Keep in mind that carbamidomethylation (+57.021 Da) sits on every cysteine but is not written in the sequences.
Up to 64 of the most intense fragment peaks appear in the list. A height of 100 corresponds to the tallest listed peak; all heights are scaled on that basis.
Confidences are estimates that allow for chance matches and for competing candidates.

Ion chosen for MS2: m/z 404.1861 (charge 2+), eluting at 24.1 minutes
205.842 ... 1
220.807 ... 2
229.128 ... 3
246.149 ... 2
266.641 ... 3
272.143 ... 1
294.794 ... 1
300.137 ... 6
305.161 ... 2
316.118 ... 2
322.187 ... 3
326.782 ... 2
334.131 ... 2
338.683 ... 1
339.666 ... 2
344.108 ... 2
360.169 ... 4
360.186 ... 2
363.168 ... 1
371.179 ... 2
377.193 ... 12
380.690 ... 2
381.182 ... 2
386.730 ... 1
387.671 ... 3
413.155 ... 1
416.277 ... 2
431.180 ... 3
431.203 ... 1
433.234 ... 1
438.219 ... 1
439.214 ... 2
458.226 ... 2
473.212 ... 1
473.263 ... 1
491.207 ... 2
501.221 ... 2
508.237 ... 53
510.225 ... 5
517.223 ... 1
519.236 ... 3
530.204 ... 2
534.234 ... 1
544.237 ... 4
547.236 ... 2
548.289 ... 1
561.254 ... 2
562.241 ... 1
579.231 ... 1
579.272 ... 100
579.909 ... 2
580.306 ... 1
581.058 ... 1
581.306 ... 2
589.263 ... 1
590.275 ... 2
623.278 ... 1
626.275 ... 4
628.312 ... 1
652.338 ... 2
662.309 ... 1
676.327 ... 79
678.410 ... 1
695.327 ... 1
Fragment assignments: 229.128 = y2-NH3; 272.143 = a3; 300.137 = b3; 360.169 = y3-NH3; 377.193 = y3; 431.180 = b4; 491.207 = y4-NH3; 508.237 = y4; 562.241 = y5-NH3; 579.272 = y5; 676.327 = y6
Interpretation: MPAMMAR
ID confidence: 0.99
Precursor error: -3.1 ppm
Share of listed intensity explained: 73%
Neutral mass: 806.358 Da

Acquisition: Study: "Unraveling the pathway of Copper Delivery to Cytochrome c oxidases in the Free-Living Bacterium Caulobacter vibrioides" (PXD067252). The material is from Caulobacter vibrioides NA1000. Sample details: strain: NA1000; material: whole cells. Proteins were cut into peptides with trypsin. What were the spectra measured on? timsTOF Pro.